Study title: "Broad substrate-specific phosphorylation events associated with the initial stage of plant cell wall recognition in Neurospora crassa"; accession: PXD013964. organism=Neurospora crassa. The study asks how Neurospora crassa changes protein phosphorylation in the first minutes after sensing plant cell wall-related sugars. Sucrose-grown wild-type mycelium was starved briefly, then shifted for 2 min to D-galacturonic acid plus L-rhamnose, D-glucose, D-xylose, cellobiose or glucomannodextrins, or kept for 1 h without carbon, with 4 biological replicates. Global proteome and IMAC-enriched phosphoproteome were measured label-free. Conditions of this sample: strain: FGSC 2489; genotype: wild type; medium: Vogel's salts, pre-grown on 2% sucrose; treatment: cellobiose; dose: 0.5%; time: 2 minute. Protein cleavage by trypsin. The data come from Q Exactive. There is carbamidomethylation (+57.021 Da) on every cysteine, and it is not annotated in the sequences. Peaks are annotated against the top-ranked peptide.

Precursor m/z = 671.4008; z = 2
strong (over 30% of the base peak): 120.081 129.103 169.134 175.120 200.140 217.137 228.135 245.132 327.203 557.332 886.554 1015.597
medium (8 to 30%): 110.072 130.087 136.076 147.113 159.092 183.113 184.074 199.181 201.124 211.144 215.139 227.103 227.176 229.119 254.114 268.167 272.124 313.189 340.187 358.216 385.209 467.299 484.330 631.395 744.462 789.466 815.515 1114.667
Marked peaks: 200.140 = a2, 1015.597 = y9, 228.135 = b2, 175.120 = y1, 886.554 = y8, 120.081 = imm(F), 327.203 = b3, 815.515 = y7, 272.124 = int EAA, 631.395 = y5, 1114.667 = y10, 484.330 = y4, 254.114 = int EAA-18, 385.209 = int EAAI, 201.124 = int VE-28, 358.216 = int IFP, 467.299 = y4-17, 229.119 = int VE, 211.144 = int PL
Peptide call: NLVEAAIFPLVR
Assignment confidence: 0.99
Close rivals: none
Error: +4.0 ppm
Intensity explained: 54%
Cleavages seen: 7 of 11
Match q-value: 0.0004
From protein: 1-phosphatidylinositol 4-kinase (stt4, Q7SCR6)
Protein positions: 1382-1393
Protein's organism: Neurospora crassa
Residues whose order the peaks leave open: N1-L2, A6-I7, P9-V11